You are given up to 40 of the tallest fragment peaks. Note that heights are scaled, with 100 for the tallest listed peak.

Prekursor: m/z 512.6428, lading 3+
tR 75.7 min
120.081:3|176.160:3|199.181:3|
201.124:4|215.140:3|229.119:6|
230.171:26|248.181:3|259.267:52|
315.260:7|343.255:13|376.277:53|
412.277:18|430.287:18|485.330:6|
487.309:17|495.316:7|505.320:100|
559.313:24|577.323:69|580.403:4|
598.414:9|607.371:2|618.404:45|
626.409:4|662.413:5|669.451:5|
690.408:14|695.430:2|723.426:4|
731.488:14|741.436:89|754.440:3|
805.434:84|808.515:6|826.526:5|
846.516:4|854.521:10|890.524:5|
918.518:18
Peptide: (+229.16)-ISM(+15.99)LDLLEK(+229.16)
Certainty: 99%
Mass error: +1.3 ppm
Source protein: Bifunctional cytochrome P450/NADPH--P450 reductase 1 (cypD, O08394)
Location: 811-819
Neutral mass: 1534.907 Da
Peaks accounted for: 376.28 -> y1, 505.32 -> y2, 618.40 -> y3, 731.49 -> y4, 846.52 -> y5, 343.26 -> b1, 430.29 -> b2, 577.32 -> b3, 690.41 -> b4, 805.43 -> b5, 918.52 -> b6, 487.31 -> y2-H2O, 412.28 -> b2-H2O, 559.31 -> b3-H2O, 626.41 -> b4-CH4SO, 741.44 -> b5-CH4SO, 854.52 -> b6-CH4SO, 315.26 -> a1, 662.41 -> a4, 890.52 -> a6, 201.12 -> LD-CO internal, 229.12 -> LD internal, 230.17 -> tag ion

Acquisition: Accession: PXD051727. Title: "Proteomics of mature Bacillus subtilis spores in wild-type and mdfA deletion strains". Organism of origin: Bacillus subtilis PY79. enzyme=trypsin. Source instrument: Orbitrap Fusion.